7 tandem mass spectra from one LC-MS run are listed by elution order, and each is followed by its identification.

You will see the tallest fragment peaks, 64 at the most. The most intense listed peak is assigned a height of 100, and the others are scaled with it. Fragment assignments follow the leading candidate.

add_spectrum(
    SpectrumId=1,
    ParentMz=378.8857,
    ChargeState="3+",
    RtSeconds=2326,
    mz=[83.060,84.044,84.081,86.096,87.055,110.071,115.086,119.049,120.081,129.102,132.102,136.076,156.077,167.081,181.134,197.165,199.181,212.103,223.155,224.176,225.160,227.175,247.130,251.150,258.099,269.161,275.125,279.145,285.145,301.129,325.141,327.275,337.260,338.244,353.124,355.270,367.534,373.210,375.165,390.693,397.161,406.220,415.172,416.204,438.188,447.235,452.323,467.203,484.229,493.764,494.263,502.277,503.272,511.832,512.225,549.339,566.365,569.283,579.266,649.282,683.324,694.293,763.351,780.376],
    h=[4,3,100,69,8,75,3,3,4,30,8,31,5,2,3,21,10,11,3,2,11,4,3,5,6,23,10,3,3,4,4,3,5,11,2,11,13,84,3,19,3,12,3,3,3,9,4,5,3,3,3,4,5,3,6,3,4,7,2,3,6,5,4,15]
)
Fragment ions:
- 132.102: y1+ +L
- 269.161: y2+ +H
- 406.220: y3+ +H
- 569.283: y4+ +Y
- 285.145: y4++
- 683.324: y5+ +N
- 780.376: y6+ +P
- 390.693: y6++
- 447.235: y7++ +L
- 355.270: b3+ +KIL
- 452.323: b4+ +P
- 566.365: b5+ +N
- 502.277: b8++ +YHH
- 251.150: y2-H2O+
- 763.351: y6-NH3+
- 224.176: b2-H2O+
- 225.160: b2-NH3+
- 337.260: b3-H2O+
- 338.244: b3-NH3+
- 549.339: b5-NH3+
- 493.764: b8-NH3++
- 327.275: a3+
- 373.210: precursor-NH3+++
- 199.181: internal IL-CO
- 212.103: internal PN
- 227.175: internal IL
- 247.130: internal HH-CO
- 275.125: internal HH
- 301.129: internal YH
- 375.165: internal PNY
- 415.172: internal NYH
- 438.188: internal YHH
- 512.225: internal PNYH
- 649.282: internal PNYHH
- 84.081: immonium K-NH3
- 86.096: immonium L/I
- 87.055: immonium N
- 110.071: immonium H
- 136.076: immonium Y
- 494.263: b8-NH3++ isotope
Putative peptide: KILPNYHHL 0.99
PTMs: none | Formula: C54H83N15O12 | Monoisotopic mass: 1133.6346 Da | Precursor mass error: +0.6 ppm | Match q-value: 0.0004 | Protein's organism: Homo sapiens

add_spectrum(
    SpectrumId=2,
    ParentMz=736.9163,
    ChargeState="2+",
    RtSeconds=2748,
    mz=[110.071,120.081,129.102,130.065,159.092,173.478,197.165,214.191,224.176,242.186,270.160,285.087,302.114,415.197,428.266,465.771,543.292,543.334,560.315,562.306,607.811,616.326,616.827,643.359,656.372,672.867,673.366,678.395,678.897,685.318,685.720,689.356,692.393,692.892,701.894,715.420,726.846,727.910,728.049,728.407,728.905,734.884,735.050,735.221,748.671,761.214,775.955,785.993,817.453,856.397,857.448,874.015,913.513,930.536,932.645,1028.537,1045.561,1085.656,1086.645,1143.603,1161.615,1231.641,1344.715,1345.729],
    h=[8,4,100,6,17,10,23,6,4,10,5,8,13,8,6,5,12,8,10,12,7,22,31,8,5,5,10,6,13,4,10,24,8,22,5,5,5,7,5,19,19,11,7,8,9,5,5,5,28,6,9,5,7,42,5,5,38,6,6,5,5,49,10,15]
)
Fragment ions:
- 560.315: y5+
- 689.356: y6+ +E
- 817.453: y7+ +K
- 930.536: y8+ +L
- 465.771: y8++
- 1045.561: y9+ +D
- 1231.641: y10+ +W
- 616.326: y10++
- 1344.715: y11+ +I
- 672.867: y11++
- 242.186: b2+ +KI
- 428.266: b3+ +W
- 543.292: b4+ +D
- 656.372: b5+ +L
- 913.513: b7+ +KE
- 692.393: b11++
- 1028.537: y9-NH3+
- 607.811: y10-NH3++
- 224.176: b2-H2O+
- 214.191: a2+
- 727.910: precursor-H2O++
- 728.407: precursor-NH3++
- 302.114: internal WD
- 415.197: internal IWD
- 159.092: immonium W
- 616.827: y10++ isotope
- 728.905: precursor-NH3++ isotope
- 1345.729: y11+ isotope
Putative peptide: KIWDLKERTNVA 0.99
PTMs: none | Formula: C66H109N19O19 | Monoisotopic mass: 1471.8147 Da | Precursor mass error: +2.3 ppm | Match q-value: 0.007 | Protein's organism: Homo sapiens

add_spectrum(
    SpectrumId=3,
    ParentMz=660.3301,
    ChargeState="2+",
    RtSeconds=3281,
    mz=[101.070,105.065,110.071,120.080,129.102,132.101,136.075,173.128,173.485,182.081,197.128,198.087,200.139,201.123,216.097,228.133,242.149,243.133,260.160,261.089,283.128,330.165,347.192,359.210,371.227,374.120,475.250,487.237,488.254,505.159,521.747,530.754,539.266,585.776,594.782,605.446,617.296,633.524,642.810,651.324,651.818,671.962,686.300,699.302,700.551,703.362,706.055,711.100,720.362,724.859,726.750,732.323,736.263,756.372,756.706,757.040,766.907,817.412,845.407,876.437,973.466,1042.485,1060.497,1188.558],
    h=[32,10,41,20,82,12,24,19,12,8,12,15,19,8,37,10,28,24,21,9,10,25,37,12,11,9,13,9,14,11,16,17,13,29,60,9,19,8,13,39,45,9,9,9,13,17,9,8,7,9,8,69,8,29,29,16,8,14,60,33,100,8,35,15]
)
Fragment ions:
- 132.101: y1+ +L
- 260.160: y2+ +Q
- 347.192: y3+ +S
- 475.250: y4+ +Q
- 703.362: y6+ +DL
- 359.210: b3+ +KVM
- 488.254: b4+ +E
- 617.296: b5+ +E
- 732.323: b6+ +D
- 845.407: b7+ +L
- 973.466: b8+ +Q
- 487.237: b8++
- 1060.497: b9+ +S
- 530.754: b9++
- 1188.558: b10+ +Q
- 594.782: b10++
- 242.149: y2-H2O+
- 243.133: y2-NH3+
- 330.165: y3-NH3+
- 1042.485: b9-H2O+
- 521.747: b9-H2O++
- 585.776: b10-H2O++
- 817.412: a7+
- 651.324: precursor-H2O++
- 651.818: precursor-NH3++
- 198.087: internal QS-H2O
- 216.097: internal QS
- 261.089: internal ME
- 374.120: internal EED
- 505.159: internal MEED
- 101.070: immonium Q
Putative peptide: KVMEEDLQSQL 0.99
PTMs: none | Formula: C55H94N14O21S | Monoisotopic mass: 1318.6439 Da | Precursor mass error: +1.3 ppm | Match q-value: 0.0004 | Protein's organism: Homo sapiens

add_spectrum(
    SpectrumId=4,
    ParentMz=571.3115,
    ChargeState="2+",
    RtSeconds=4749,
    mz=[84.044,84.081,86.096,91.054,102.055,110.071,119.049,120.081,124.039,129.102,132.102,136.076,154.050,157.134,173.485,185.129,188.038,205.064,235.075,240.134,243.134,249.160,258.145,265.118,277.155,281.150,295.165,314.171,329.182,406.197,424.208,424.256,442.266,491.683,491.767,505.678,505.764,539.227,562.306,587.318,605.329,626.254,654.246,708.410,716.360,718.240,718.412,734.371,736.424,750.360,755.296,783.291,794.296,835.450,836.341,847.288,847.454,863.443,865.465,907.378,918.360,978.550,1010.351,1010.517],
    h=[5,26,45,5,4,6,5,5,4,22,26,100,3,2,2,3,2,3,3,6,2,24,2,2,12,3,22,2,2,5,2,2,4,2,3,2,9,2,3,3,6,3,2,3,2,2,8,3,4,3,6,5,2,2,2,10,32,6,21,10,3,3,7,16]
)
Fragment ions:
- 132.102: y1+ +L
- 295.165: y2+ +Y
- 424.208: y3+ +E
- 736.424: y6+ +KAL
- 865.465: y7+ +E
- 978.550: y8+ +L
- 277.155: b2+ +YL
- 406.197: b3+ +E
- 605.329: b5+ +KA
- 718.412: b6+ +L
- 847.454: b7+ +E
- 1010.517: b8+ +Y
- 505.764: b8++
- 587.318: b5-H2O+
- 249.160: a2+
- 562.306: precursor-H2O++
- 157.134: internal AL-CO
- 185.129: internal AL
- 240.134: internal EK-H2O
- 243.134: internal LE
- 258.145: internal EK
- 314.171: internal ALE
- 329.182: internal EKA
- 442.266: internal LEKA
- 84.044: immonium E-H2O
- 84.081: immonium K-NH3
- 86.096: immonium L/I
- 102.055: immonium E
- 136.076: immonium Y
Putative peptide: YLEKALEYL 0.99
PTMs: none | Formula: C55H84N10O16 | Monoisotopic mass: 1140.6067 Da | Precursor mass error: +1.5 ppm | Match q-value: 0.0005 | Protein's organism: Homo sapiens

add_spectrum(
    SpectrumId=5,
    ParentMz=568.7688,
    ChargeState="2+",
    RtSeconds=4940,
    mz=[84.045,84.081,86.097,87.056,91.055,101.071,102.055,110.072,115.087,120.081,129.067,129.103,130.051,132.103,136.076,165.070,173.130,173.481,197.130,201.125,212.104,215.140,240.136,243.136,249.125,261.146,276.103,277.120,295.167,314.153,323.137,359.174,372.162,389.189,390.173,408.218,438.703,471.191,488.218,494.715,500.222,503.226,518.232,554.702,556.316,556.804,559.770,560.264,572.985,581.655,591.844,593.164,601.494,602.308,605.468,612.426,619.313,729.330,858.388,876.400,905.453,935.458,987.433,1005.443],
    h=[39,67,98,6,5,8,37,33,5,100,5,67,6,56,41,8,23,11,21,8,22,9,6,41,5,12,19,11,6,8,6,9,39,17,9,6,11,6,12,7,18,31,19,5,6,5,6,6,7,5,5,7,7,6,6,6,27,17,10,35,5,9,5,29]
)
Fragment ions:
- 132.103: y1+ +L
- 261.146: y2+ +E
- 408.218: y3+ +F
- 619.313: y5+ +PN
- 243.136: b2+ +EL
- 390.173: b3+ +M[+15.9949]
- 518.232: b4+ +Q
- 729.330: b6+ +PN
- 876.400: b7+ +F
- 1005.443: b8+ +E
- 372.162: b3-H2O+
- 500.222: b4-H2O+
- 858.388: b7-H2O+
- 987.433: b8-H2O+
- 102.055: a1+
- 215.140: a2+
- 559.770: precursor-H2O++
- 560.264: precursor-NH3++
- 212.104: internal PN
- 249.125: internal FE-CO
- 276.103: internal M[+15.9949]Q
- 277.120: internal FE
- 359.174: internal PNF
- 389.189: internal LM[+15.9949]Q
- 488.218: internal PNFE
- 84.045: immonium E-H2O
- 86.097: immonium L/I
- 87.056: immonium N
- 101.071: immonium Q
- 120.081: immonium F
Putative peptide: ELM[+15.9949]QPNFEL 0.99
PTMs: oxidation on M3 | Formula: C50H77N11O17S | Monoisotopic mass: 1135.5220 Da | Precursor mass error: +1.0 ppm | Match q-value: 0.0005 | Protein's organism: Homo sapiens

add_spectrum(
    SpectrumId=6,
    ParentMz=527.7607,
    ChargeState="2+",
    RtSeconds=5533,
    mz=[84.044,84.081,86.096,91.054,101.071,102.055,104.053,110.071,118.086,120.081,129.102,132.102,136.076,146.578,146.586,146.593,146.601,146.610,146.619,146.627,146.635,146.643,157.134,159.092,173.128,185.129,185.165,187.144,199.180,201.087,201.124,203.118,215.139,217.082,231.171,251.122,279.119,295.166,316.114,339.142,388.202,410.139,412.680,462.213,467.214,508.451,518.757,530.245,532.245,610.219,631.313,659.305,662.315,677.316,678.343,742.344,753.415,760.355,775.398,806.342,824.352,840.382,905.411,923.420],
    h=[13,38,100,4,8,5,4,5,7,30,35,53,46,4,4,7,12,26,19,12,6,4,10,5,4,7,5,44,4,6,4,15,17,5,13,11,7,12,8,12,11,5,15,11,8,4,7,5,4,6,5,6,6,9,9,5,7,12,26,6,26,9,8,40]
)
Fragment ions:
- 132.102: y1+ +I
- 231.171: y2+ +V
- 840.382: y7+
- 215.139: b2+ +TL
- 530.245: b5+ +AED
- 677.316: b6+ +F
- 824.352: b7+ +M[+15.9949]
- 923.420: b8+ +V
- 659.305: b6-H2O+
- 760.355: b7-CH4SO+
- 806.342: b7-H2O+
- 905.411: b8-H2O+
- 187.144: a2+
- 518.757: precursor-H2O++
- 157.134: internal LA-CO
- 185.129: internal LA
- 201.087: internal AE
- 316.114: internal AED
- 410.139: internal DFM[+15.9949]
- 84.044: immonium E-H2O
- 86.096: immonium L/I
- 102.055: immonium E
- 104.053: immonium M
- 120.081: immonium F
Putative peptide: TLAEDFM[+15.9949]VI 0.99
PTMs: oxidation on M7 | Formula: C47H75N9O16S | Monoisotopic mass: 1053.5052 Da | Precursor mass error: +1.5 ppm | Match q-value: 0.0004 | Protein's organism: Homo sapiens

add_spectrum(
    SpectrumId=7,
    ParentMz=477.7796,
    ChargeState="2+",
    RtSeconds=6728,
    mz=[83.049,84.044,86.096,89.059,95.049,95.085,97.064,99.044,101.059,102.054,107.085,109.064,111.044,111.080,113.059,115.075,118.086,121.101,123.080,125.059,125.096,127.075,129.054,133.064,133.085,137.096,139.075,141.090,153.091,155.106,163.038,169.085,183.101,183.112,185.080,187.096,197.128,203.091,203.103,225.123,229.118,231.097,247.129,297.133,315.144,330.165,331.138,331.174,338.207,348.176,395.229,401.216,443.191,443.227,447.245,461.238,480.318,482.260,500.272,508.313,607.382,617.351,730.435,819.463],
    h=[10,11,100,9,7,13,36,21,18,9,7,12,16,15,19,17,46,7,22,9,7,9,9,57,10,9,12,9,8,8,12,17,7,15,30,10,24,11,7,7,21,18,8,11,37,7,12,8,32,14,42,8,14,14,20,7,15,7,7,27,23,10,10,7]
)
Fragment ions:
- 118.086: y1+ +V
- 247.129: y2+ +E
- 348.176: y3+ +T
- 447.245: y4+ +V
- 617.351: y6+ +GL
- 730.435: y7+ +L
- 225.123: b2+ +[-17.0265]-QI
- 338.207: b3+ +L
- 395.229: b4+ +G
- 508.313: b5+ +L
- 607.382: b6+ +V
- 229.118: y2-H2O+
- 330.165: y3-H2O+
- 819.463: b8-H2O+
- 84.044: a1+
- 197.128: a2+
- 480.318: a5+
- 86.096: immonium L/I
- 102.054: immonium E
Putative peptide: [-17.0265]-QILGLVTEV 0.99
PTMs: cyclisation to pyroglutamate on the N-terminus | Formula: C44H75N9O14 | Monoisotopic mass: 953.5433 Da | Precursor mass error: +1.4 ppm | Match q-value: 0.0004 | Protein's organism: Homo sapiens

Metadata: The sample was prepared from Homo sapiens. The peptides under study were measured in the absence of a protease digestion step. Instrument used: Orbitrap Fusion. Fragmentation used: HCD.